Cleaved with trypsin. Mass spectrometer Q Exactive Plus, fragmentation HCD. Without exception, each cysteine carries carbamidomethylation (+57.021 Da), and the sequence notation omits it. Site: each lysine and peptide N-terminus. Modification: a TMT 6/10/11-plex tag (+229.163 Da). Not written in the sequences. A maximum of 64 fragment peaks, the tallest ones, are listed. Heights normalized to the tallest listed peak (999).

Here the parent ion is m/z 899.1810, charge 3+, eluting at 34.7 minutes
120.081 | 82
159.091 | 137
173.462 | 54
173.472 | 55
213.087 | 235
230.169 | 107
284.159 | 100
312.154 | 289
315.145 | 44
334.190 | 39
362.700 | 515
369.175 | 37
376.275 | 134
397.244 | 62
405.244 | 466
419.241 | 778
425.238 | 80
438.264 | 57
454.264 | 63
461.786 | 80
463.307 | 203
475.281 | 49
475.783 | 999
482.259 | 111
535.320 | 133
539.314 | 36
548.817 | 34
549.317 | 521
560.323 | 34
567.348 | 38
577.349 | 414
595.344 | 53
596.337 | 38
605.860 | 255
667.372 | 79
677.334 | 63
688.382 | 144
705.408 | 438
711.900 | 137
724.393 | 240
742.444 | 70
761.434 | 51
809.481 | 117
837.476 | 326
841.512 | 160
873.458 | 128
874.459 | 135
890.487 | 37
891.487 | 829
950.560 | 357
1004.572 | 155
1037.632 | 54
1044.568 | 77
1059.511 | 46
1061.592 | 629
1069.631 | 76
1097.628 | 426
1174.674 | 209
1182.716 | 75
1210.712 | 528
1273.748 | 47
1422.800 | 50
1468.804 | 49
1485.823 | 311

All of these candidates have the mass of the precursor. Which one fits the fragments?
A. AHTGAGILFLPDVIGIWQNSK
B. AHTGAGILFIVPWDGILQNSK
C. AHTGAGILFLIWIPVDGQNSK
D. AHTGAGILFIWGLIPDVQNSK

Candidate A. Looking at matched b and y ions, we get 28 for A, 20 for B, 20 for C and 20 for D.

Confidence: very strong
Fragment ions:
* 120.081 = imm(F)
* 159.091 = imm(W)
* 213.087 = internal PD
* 230.169 = intact tag
* 312.154 = internal PDV
* 315.145 = internal WQ
* 334.190 = b5²⁺
* 362.700 = b6²⁺
* 376.275 = y1
* 419.241 = b7²⁺
* 425.238 = internal LPDV
* 438.264 = b2
* 463.307 = y2
* 475.783 = b8²⁺
* 482.259 = internal PDVIG
* 539.314 = b3
* 549.317 = b9²⁺
* 560.323 = y3-NH3
* 577.349 = y3
* 595.344 = internal PDVIGI
* 596.337 = b4
* 605.860 = b10²⁺
* 667.372 = b5
* 688.382 = y4-NH3
* 705.408 = y4
* 711.900 = b12²⁺
* 724.393 = b6
* 761.434 = b13²⁺
* 809.481 = a7
* 837.476 = b7
* 874.459 = y5-NH3
* 891.487 = y5
* 950.560 = b8
* 1004.572 = y6
* 1044.568 = y7-NH3
* 1061.592 = y7
* 1069.631 = a9
* 1097.628 = b9
* 1174.674 = y8
* 1182.716 = a10
* 1210.712 = b10
* 1273.748 = y9
* 1422.800 = b12
* 1468.804 = y11-NH3
* 1485.823 = y11